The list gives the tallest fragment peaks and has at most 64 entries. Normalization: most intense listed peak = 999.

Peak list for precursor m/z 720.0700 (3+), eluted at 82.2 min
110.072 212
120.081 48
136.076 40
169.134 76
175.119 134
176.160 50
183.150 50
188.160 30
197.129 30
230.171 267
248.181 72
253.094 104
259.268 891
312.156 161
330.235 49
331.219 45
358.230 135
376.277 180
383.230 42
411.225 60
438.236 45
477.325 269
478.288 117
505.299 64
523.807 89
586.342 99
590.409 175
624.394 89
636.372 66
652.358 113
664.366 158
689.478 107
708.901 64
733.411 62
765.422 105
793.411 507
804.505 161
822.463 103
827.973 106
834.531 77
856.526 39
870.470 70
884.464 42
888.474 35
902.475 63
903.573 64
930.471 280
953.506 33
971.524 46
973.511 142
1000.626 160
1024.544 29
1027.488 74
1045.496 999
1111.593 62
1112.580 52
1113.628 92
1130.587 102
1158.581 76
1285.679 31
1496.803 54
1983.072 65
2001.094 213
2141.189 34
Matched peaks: 376.277 = y_1+ +K(+229.16); 477.325 = y_2+ +T; 590.409 = y_3+ +I; 689.478 = y_4+ +V; 804.505 = y_5+ +D; 903.573 = y_6+ +V; 1000.626 = y_7+ +P; 331.219 = b_1+ +(+229.16)-T; 478.288 = b_2+ +F; 664.366 = b_3+ +W; 793.411 = b_4+ +E; 930.471 = b_5+ +H; 1045.496 = b_6+ +D; 1158.581 = b_7+ +I; 1027.488 = b_6-H2O+; 636.372 = a_3+; 902.475 = a_5+; 1130.587 = a_7+; 169.134 = int. PV-CO; 197.129 = int. PV; 253.094 = int. HD; 312.156 = int. PVD; 411.225 = int. PVDV; 110.072 = Imm-H; 120.081 = Imm-F; 230.171 = cleaved tag
Proposed sequence: (+229.16)-TFWEHDIPVDVITK(+229.16)
Conf.: 99%
Mods: a TMT 6/10/11-plex tag on the N-terminus and a TMT 6/10/11-plex tag on K14
Formula: C96[13C]8H158N20[15N]2O27
Calculated mass: 2157.1876 Da
Precursor error: +0.3 ppm
Intensity explained: 56%
Backbone bonds with an ion: 13 of 13
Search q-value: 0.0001
Protein's organism: Bacillus subtilis
Precursor neutral mass: 2157.188 Da

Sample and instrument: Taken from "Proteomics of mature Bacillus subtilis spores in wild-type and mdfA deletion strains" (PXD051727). Origin (species): Bacillus subtilis PY79. Sample details: strain: PY79; material: mature spores; extract: high pH reversed-phase peptide fraction; fraction: 5. Proteins were cut into peptides with trypsin. Which instrument? Orbitrap Fusion.